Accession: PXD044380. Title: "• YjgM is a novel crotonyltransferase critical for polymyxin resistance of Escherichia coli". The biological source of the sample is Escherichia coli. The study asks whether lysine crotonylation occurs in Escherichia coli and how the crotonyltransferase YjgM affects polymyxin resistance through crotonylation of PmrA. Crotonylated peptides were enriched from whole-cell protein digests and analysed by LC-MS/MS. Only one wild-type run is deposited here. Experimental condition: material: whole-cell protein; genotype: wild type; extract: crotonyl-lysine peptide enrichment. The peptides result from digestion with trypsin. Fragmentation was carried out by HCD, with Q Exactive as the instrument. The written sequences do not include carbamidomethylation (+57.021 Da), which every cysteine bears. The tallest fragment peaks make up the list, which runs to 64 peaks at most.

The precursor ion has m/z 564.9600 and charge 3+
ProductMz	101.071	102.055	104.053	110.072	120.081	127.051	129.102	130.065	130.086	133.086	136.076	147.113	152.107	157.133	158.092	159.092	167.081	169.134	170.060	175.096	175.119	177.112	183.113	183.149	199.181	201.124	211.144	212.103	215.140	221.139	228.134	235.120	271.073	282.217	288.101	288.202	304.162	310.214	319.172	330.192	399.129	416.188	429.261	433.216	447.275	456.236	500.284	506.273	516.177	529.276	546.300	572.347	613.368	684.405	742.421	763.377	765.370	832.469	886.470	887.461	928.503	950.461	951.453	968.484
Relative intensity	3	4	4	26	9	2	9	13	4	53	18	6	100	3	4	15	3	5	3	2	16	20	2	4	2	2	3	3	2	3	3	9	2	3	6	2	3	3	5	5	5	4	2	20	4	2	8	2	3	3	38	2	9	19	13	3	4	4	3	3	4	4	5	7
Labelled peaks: y1 +R = 175.119, y3 +GS = 319.172, y4 +N = 433.216, y5 +L = 546.300, y6 +K(cr) = 742.421, y7 +W = 928.503, b2 +HP = 235.120, b4 +LV = 447.275, b7 +M(ox)GN = 765.370, b8 +W = 951.453, y1-NH3 = 158.092, y4-NH3 = 416.188, y5-NH3 = 529.276, y7-NH3^2 = 456.236, b3-H2O = 330.192, b4-H2O = 429.261, PLV internal = 310.214, immonium M = 104.053, immonium H = 110.072, immonium W = 159.092
Proposed peptide: HPLVM(ox)GNWK(cr)LNGSR (very strong)
Molecular formula: C75H117N23O20S
Calculated mass: 1691.8566 Da
Protein match: Triosephosphate isomerase (tpiA, P0A860)
Position in protein: 3-16
Species: Escherichia coli